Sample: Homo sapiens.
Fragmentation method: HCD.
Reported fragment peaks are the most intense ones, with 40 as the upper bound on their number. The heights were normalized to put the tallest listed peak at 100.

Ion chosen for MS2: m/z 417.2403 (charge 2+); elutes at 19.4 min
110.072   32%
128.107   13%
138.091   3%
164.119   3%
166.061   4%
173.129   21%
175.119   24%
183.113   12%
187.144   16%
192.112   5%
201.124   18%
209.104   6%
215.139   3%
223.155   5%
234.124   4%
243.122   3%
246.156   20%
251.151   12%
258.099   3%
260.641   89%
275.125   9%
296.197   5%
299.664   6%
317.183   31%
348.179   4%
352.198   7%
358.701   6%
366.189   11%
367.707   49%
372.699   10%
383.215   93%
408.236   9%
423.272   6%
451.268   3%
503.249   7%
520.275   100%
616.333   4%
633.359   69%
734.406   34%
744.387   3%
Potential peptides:
  VTLHHAR	0.99
Mods: none
Theoretical neutral mass: 832.4668 Da
Mass error: -0.9 ppm
Share of listed intensity explained: 92%
Protein's organism: Homo sapiens
Neutral mass: 832.466 Da
Stretches of unproven order: none
Assigned peaks:
y(4) 520.275
y(3) 383.215
y(4)(2+) 260.641
y(5) 633.359
y(6)(2+) 367.707
y(6) 734.406
Imm-H 110.072
y(5)(2+) 317.183
y(1) 175.119
a(2) 173.129
y(2) 246.156
b(2) 201.124
int(TL-CO) 187.144
int(LH) 251.151
b(2)-H2O 183.113
y(3)-NH3 366.189
precursor-H2O(2+) 408.236
int(HH) 275.125
y(4)-NH3 503.249
int(TLH) 352.198
y(6)-H2O(2+) 358.701
int(HA) 209.104
a(4) 423.272
int(LH-CO) 223.155
b(3)-H2O 296.197
y(5)-NH3 616.333
b(4) 451.268
int(TL) 215.139